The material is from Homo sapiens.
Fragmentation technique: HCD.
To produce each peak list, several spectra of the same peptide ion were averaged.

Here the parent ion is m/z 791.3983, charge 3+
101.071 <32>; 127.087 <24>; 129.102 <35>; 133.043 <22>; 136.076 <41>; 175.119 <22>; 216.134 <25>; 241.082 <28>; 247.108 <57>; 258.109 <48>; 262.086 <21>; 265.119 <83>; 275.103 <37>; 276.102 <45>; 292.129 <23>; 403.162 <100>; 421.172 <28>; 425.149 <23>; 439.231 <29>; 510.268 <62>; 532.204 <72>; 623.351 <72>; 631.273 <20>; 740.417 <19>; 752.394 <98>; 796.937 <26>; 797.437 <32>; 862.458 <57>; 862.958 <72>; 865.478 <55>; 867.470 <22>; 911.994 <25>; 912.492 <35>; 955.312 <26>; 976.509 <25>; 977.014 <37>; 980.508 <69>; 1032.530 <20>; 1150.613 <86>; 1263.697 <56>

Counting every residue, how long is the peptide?
Peptide length = 20 residues.

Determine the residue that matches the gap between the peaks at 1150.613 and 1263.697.
Difference 113.084, in line with leucine or isoleucine (L/I) (residue mass 113.084).

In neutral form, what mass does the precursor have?
2371.173 Da, i.e. (m/z − 1.00728) × 3.

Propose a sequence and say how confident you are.
EYQEVMNSKLGLDIEIATYR (99%)

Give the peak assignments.
* 101.071 = immonium Q
* 136.076 = immonium Y
* 175.119 = y_1
* 216.134 = internal SK
* 258.109 = internal QE
* 265.119 = a_2
* 275.103 = b_2-H2O
* 292.129 = internal YQ
* 403.162 = b_3-H2O
* 421.172 = b_3
* 439.231 = y_3
* 510.268 = y_4
* 532.204 = b_4-H2O
* 623.351 = y_5
* 631.273 = b_5-H2O
* 752.394 = y_6
* 796.937 = y_14²⁺
* 797.437 = y_14²⁺ 13C
* 862.458 = y_15²⁺
* 862.958 = y_15²⁺ 13C
* 865.478 = y_7
* 911.994 = y_16²⁺
* 912.492 = y_16²⁺ 13C
* 976.509 = y_17²⁺
* 977.014 = y_17²⁺ 13C
* 980.508 = y_8
* 1150.613 = y_10
* 1263.697 = y_11

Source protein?
Keratin, type II cuticular Hb2 (KRT82, Q9NSB4), residues 402 to 421; number of other genes with the same peptide: 4.

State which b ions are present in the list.
b3.

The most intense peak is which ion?
The m/z 403.162 peak is b_3-H2O, meaning the first 3 residues (EYQ), charge 1+ after loss of water.

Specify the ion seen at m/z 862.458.
The identity of the m/z 862.458 peak is y_15²⁺: the last 15 residues (MNSKLGLDIEIATYR), charge 2+.